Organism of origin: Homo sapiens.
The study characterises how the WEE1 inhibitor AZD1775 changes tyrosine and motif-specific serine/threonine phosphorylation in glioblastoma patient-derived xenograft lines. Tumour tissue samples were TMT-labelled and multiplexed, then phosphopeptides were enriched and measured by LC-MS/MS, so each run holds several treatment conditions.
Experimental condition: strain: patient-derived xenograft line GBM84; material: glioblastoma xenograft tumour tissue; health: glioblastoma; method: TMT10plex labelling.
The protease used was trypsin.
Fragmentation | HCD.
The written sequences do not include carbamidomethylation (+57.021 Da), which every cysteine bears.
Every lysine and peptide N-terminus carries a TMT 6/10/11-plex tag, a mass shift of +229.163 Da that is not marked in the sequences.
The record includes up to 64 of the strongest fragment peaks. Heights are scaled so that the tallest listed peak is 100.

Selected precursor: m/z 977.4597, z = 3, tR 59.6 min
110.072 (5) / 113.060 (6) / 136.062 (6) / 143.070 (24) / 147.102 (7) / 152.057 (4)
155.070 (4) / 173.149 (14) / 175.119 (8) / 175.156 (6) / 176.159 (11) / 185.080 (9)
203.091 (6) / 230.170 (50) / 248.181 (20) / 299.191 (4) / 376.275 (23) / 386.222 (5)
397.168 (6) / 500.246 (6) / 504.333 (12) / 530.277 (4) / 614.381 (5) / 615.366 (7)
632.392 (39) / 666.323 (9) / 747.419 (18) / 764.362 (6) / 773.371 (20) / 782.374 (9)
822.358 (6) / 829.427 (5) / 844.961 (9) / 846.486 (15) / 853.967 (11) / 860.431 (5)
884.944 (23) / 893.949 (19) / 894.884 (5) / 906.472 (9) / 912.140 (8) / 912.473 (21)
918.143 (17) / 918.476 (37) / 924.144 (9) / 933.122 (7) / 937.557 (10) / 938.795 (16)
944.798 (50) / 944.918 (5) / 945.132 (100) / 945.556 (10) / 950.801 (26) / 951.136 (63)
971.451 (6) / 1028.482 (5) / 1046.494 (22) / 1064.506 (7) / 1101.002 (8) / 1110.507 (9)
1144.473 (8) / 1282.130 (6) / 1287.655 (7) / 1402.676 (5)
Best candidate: S[Phospho]SGSGSSVADERVDY[Phospho]VVVDQQK
Estimated confidence: very likely
Alternative assignments: none close
Monoisotopic mass: 2929.3513 Da
Precursor error: +2.0 ppm
Intensity explained: 54%
Measured neutral mass: 2929.357 Da
Labelled peaks: 230.17 [whole tag] | 376.28 [y1] | 386.22 [b2-H3PO4] | 397.17 [b1] | 500.25 [internal-DERV] | 504.33 [y2] | 530.28 [b4-H3PO4] | 614.38 [y3-H2O] | 615.37 [y3-NH3] | 632.39 [y3] | 666.32 [b12-H3PO4++] | 747.42 [y4] | 773.37 [b14-H3PO4++] | 822.36 [b14++] | 829.43 [y11++] | 846.49 [y5] | 860.43 [b8-H3PO4] | 884.94 [y12-H2O++] | 893.95 [y12++] | 894.88 [b15-H3PO4++] | 944.80 [prec-H3PO4+++] | 945.13 [prec-H3PO4+++ isotope] | 945.56 [y6] | 971.45 [prec-H2O+++] | 1046.49 [b10-H3PO4] | 1101.00 [b19-H3PO4++] | 1144.47 [b10] | 1287.66 [y8] | 1402.68 [y9]